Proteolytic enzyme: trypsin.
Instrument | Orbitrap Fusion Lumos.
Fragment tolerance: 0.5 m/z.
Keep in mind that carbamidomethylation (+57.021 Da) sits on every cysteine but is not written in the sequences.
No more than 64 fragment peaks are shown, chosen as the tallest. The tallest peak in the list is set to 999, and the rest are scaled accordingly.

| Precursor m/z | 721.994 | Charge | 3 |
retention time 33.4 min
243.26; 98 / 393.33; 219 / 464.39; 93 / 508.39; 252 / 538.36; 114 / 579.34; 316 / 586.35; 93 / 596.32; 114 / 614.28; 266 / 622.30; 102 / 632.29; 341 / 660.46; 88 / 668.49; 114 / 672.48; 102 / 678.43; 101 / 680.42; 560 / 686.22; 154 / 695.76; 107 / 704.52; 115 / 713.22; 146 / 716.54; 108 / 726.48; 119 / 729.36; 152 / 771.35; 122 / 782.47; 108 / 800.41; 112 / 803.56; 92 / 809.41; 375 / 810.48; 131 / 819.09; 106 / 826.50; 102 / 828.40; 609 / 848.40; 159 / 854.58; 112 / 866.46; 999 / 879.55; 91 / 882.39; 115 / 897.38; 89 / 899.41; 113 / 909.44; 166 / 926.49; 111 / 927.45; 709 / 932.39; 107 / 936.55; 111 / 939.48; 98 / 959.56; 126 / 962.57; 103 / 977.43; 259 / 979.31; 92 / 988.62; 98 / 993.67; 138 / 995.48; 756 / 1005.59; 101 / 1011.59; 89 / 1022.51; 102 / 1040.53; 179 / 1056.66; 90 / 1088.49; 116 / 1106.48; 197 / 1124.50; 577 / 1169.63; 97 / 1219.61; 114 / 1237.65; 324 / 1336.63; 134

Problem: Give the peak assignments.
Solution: 393.33 = y3, 508.39 = y4, 579.34 = y5, 680.42 = y6, 809.41 = y7, 866.46 = y8, 995.48 = y9, 1124.50 = y10, 1237.65 = y11, 1336.63 = y12, 632.29 = b7, 729.36 = b8, 828.40 = b9, 927.45 = b10, 464.39 = b10^2, 1040.53 = b11, 1169.63 = b12, 678.43 = b14^2, 848.40 = y8-H2O, 1219.61 = y11-H2O, 614.28 = b7-H2O, 1022.51 = b11-H2O, 800.41 = a9, 810.48 = y7 iso1

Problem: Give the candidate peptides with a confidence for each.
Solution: TGGDDGEPVVLEEGETADAFR
Estimated confidence: 99%
Also possible: none found

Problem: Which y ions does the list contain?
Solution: y3, y4, y5, y6, y7, y8, y9, y10, y11 and y12.